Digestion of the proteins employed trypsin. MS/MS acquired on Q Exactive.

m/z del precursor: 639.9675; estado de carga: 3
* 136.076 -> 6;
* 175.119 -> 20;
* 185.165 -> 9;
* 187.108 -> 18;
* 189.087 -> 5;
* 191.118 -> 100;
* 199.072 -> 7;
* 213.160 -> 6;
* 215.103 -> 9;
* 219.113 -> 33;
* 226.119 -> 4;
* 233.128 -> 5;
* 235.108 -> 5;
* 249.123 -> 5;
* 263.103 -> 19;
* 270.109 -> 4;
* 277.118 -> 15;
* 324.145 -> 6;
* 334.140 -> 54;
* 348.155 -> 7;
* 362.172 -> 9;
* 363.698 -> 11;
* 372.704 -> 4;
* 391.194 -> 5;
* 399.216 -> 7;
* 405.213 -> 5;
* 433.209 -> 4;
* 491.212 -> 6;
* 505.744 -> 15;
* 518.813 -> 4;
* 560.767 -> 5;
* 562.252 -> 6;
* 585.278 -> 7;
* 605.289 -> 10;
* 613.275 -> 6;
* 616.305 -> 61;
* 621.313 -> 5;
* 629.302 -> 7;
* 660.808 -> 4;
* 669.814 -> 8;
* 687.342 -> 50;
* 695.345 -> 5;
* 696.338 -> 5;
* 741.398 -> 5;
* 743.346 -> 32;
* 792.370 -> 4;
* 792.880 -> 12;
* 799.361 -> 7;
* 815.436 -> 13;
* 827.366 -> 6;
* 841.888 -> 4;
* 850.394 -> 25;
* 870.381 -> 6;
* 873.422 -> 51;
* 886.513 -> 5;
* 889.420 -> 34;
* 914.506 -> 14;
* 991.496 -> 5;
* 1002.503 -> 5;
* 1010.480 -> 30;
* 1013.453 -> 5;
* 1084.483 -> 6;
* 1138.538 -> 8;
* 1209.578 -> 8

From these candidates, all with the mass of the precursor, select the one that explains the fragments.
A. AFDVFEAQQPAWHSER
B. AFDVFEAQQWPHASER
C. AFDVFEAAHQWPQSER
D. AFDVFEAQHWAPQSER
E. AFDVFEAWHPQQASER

Answer: D
In terms of matched b and y ions, the counts are 14 for A, 15 for B, 13 for C, 17 for D and 12 for E.

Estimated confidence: 99%
Interpreted peaks: y1 = 175.119; int DV-28 = 187.108; a2 = 191.118; int DV = 215.103; b2 = 219.113; int PQ = 226.119; int FD-28 = 235.108; int FE-28 = 249.123; int FD = 263.103; int FE = 277.118; int HW = 324.145; b3 = 334.140; int FEA = 348.155; int FDV = 362.172; y3 = 391.194; a4 = 405.213; b4 = 433.209; int DVFE = 491.212; y8^2 = 505.744; y9-18^2 = 560.767; y10^2 = 605.289; y5 = 616.305; y11-18^2 = 660.808; y11^2 = 669.814; y6 = 687.342; y12^2 = 743.346; y13^2 = 792.880; b14-17^2 = 799.361; y14-17^2 = 841.888; y14^2 = 850.394; y7 = 873.422; y8 = 1010.480; y9 = 1138.538; y10 = 1209.578